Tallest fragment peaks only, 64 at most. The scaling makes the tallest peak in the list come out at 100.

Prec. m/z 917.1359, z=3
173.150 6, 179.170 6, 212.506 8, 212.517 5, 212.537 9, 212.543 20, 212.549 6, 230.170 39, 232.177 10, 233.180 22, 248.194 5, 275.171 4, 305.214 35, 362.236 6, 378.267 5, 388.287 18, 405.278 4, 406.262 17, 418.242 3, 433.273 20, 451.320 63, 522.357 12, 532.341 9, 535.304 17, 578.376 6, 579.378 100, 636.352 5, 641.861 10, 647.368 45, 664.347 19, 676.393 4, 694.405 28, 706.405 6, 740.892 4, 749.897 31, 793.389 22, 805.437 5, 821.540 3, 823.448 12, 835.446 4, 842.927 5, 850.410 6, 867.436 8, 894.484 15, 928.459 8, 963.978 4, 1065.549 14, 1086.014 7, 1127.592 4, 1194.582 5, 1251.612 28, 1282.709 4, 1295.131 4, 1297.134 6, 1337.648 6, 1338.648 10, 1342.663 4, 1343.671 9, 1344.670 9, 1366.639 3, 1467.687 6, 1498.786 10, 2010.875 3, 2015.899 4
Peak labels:
- y1, 451.320
- y2, 522.357
- y3, 579.378
- y4, 694.405
- y5, 823.448
- y6, 894.484
- y8, 1065.549
- y9, 1194.582
- y10, 1251.612
- y11, 1366.639
- y12, 1467.687
- b1, 406.262
- b2, 535.304
- b3, 664.347
- b4, 793.389
- b5, 850.410
- b6, 1282.709
- b6^2, 641.861
- b8, 1498.786
- b8^2, 749.897
- b10^2, 842.927
- b12^2, 928.459
- b13^2, 963.978
- b15^2, 1086.014
- y4-H2O, 676.393
- y5-H2O, 805.437
- b8-H2O^2, 740.892
- a1, 378.267
- a3, 636.352
- GK[+304.2071]TD internal, 706.405
- cleaved tag, 305.214
First choice: [+304.2071]-TEEEGK[+304.2071]TDGEGNAEDGAK[+304.2071]
Probability: 99%
Modifications: a TMTpro tag on the N-terminus, a TMTpro tag on K6 and a TMTpro tag on K18
Elemental formula: C95[13C]21H188N24[15N]6O45
Backbone bonds with an ion: 16 of 17
Protein: Sodium channel regulatory subunit beta-2 (Scn2b, P54900)
Position in protein: 198-215
Taxon: Rattus norvegicus
Order taken from the database: G11-N12

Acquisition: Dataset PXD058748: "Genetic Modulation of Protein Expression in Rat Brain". Biological source: Rattus norvegicus. Sample conditions: material: whole brain. For digestion, trypsin was used. Instrument: Orbitrap Fusion (fragmentation by HCD).